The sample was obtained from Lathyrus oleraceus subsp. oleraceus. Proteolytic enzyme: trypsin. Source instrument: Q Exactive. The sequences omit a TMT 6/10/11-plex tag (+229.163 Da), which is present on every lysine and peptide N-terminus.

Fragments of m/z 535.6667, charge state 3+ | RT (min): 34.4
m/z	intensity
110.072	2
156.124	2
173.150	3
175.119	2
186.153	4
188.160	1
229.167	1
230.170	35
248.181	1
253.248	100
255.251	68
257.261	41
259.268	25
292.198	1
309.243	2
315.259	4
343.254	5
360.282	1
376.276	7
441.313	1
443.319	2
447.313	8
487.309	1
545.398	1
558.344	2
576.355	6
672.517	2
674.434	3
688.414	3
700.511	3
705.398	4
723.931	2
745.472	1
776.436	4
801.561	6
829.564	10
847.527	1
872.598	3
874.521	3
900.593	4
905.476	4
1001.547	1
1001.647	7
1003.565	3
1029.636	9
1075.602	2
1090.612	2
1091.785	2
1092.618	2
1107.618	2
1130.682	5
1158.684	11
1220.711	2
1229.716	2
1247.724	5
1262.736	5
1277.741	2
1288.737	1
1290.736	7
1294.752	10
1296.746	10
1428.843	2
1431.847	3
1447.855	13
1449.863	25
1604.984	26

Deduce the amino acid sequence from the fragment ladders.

The precursor, m/z 535.6667 with charge state 3+, has neutral mass 1603.978 Da.

y ladder from the C-terminus, baseline water + proton = 19.018:
y1 376.276: +357.258 = K(+229.16)
y2 447.313: +71.037 = A
y3 576.355: +129.042 = E
y4 705.398: +129.043 = E
y5 776.436: +71.038 = A
y6 905.476: +129.040 = E
y7 1262.736: +357.260 = K(+229.16)
Remainder from the last y ion to MH+: 342.25 = L/I with the terminal +229.16

Reading the b ions from the N-terminus, with a proton (1.007) as the start:
b1 343.254: +342.247 = L/I with the terminal +229.16
b2 700.511: +357.257 = K(+229.16)
b4 900.593: +200.082 = a gap consistent with A + E
b5 1029.636: +129.043 = E
b6 1158.684: +129.048 = E
b7 1229.716: +71.032 = A
How far from the last b ion to MH+ minus water? 357.26 = K(+229.16)

The spectrum is assigned to LKEAEEAK, calculated mass 1603.975 Da. Telling L from I takes more than these masses.

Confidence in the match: 99%
Peaks accounted for: 230.170 (tag ion), 315.259 (a1), 343.254 (b1), 376.276 (y1), 447.313 (y2), 558.344 (y3-18), 576.355 (y3), 672.517 (a2), 700.511 (b2), 705.398 (y4), 776.436 (y5), 801.561 (a3), 872.598 (a4), 900.593 (b4), 905.476 (y6), 1029.636 (b5), 1130.682 (a6), 1158.684 (b6), 1229.716 (b7), 1262.736 (y7), 1604.984 (parent)